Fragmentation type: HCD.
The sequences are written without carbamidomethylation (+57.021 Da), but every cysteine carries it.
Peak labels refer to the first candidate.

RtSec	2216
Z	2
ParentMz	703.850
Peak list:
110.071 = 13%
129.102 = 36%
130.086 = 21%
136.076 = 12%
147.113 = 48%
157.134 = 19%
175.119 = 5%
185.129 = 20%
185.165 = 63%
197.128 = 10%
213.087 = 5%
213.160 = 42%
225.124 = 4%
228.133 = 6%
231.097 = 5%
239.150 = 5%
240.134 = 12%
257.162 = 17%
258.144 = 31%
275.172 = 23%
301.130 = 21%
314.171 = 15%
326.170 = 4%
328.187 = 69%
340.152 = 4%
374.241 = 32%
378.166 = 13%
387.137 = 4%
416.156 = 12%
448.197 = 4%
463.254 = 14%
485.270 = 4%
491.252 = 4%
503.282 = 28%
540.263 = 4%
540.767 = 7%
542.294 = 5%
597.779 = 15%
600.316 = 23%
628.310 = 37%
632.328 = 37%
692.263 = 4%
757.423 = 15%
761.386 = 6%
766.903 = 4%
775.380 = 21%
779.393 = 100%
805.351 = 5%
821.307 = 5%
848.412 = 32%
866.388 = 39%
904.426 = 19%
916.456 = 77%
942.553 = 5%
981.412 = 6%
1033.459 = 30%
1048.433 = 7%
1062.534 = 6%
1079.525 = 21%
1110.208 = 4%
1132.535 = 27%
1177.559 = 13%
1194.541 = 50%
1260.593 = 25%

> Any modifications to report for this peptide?
No, nothing to report.

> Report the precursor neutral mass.
(m/z − 1.00728) × 2 = 1405.685 Da.

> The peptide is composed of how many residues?
Residue count: 11.

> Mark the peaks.
147.113: y1, 275.172: y2, 374.241: y3, 503.282: y4, 632.328: y5, 779.393: y6, 916.456: y7, 1079.525: y8, 540.263: y8^2, 1194.541: y9, 597.779: y9^2, 213.160: b2, 328.187: b3, 491.252: b4, 628.310: b5, 775.380: b6, 904.426: b7, 1033.459: b8, 1132.535: b9, 1260.593: b10, 129.102: y1-18, 130.086: y1-17, 257.162: y2-18, 258.144: y2-17, 485.270: y4-18, 761.386: y6-18, 185.165: a2, 463.254: a4, 600.316: a5, 228.133: VQ internal, 301.130: YH internal, 416.156: DYH internal, 448.197: YHF internal, 110.071: Imm-H, 136.076: Imm-Y

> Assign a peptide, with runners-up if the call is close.
VLDYHFEEVQK (prob. 99%)

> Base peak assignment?
m/z 779.393, ion y6, the last 6 residues (FEEVQK), charge 1+.

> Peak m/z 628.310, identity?
The m/z 628.310 peak is b5, meaning the first 5 residues (VLDYH), charge 1+.

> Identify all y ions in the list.
y1, y2, y3, y4, y5, y6, y7, y8 and y9.